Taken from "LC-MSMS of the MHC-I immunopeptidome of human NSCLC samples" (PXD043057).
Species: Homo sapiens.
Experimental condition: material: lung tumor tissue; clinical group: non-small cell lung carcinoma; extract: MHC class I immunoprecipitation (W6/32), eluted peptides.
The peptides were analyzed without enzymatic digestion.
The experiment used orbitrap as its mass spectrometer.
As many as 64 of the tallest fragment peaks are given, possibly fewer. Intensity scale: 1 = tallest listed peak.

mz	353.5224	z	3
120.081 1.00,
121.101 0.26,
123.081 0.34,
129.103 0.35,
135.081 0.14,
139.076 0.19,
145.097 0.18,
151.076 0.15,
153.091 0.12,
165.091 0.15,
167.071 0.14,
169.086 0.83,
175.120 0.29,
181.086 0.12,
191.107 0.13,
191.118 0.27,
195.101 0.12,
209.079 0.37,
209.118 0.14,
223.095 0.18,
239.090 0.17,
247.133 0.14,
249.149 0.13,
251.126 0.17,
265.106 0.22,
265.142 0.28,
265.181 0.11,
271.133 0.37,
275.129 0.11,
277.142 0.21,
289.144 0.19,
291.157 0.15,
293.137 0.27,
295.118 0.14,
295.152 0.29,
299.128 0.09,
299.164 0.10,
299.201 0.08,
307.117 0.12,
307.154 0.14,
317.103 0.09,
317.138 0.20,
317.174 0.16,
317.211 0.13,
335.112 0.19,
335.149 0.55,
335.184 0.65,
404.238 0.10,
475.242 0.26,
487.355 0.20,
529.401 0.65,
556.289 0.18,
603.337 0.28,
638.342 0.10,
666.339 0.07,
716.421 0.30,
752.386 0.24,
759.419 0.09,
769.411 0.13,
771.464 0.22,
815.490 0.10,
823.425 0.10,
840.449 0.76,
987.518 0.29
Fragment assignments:
ion	m/z
y(1)	175.120
y(4)	556.289
y(6)	769.411
y(7)	840.449
y(8)	987.518
b(6)	666.339
y(6)-NH3	752.386
y(7)-NH3	823.425
a(2)	191.118
a(6)	638.342
imm. F	120.081
Suggested sequence: AFAGRYAFR
Match probability: 99%
Competing matches: none close
Modified residues: none
Elemental formula: C50H71N15O11
Monoisotopic mass: 1057.5457 Da
Mass error: -0.4 ppm
Measured neutral mass: 1057.545 Da